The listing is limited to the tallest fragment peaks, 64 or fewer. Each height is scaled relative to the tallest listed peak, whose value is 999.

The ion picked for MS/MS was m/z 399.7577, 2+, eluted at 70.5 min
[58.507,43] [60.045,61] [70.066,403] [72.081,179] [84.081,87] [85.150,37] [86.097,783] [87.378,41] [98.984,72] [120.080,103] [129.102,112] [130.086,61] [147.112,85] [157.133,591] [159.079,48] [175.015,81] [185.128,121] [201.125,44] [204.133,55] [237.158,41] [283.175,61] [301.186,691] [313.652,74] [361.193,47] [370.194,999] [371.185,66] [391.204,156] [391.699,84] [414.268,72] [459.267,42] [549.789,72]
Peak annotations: y1 +K (147.112) | y2 +G (204.133) | y3 +P (301.186) | y4 +I (414.268) | b2 +AL (185.128) | y1-H2O (129.102) | y1-NH3 (130.086) | y3-H2O (283.175) | a2 (157.133) | LS internal (201.125) | imm. S (60.045) | imm. P (70.066) | imm. K-NH3 (84.081) | imm. L/I (86.097)
Peptide call: ALSLIPGK
Certainty: almost certain
Theoretical neutral mass: 797.5011 Da | Precursor error: -0.3 ppm | Bonds covered: 5 of 7 | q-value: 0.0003 | Source protein: L-rhamnose isomerase (rhaA, A0ABN3ZCZ2) | Taxon: Bacillus atrophaeus | Neutral mass: 797.501 Da | Order taken from the database: A1-L2, S3-L4

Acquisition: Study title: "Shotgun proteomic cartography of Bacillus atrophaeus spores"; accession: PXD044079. The sample under study is from Bacillus atrophaeus ATCC 9372. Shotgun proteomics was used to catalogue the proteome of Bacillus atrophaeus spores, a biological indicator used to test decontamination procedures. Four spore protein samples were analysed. Sample details: strain: ATCC 9372; material: spores; extract: SDS-PAGE single band, trypsin digest. Digestion: trypsin. The instrument in this experiment was Q Exactive HF.